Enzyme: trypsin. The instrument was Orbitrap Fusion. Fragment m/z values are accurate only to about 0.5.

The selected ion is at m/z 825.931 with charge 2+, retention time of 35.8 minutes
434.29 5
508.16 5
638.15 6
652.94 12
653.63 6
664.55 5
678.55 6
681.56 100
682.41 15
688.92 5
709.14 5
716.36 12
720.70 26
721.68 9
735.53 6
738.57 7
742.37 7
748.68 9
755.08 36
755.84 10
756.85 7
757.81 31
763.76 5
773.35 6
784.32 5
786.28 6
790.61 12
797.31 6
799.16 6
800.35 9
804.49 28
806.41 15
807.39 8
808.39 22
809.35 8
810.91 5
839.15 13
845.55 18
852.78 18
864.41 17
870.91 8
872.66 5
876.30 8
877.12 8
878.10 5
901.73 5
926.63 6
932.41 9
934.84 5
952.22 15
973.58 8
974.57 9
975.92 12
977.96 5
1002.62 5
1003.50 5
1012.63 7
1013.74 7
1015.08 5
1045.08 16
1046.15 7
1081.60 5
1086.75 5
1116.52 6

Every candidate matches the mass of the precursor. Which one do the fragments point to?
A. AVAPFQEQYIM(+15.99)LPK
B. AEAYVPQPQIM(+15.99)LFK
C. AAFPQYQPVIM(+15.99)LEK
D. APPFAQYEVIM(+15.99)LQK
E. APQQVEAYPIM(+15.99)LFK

Answer C: AAFPQYQPVIM(+15.99)LEK.

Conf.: very high, 99%
Peak identities:
y11++: 681.56
y12++: 755.08
y7: 845.55
b7: 806.41
y13++: 790.61
a9: 974.57
y6: 748.68
y8: 973.58
b7 isotope: 807.39
b6: 678.55
b9: 1002.62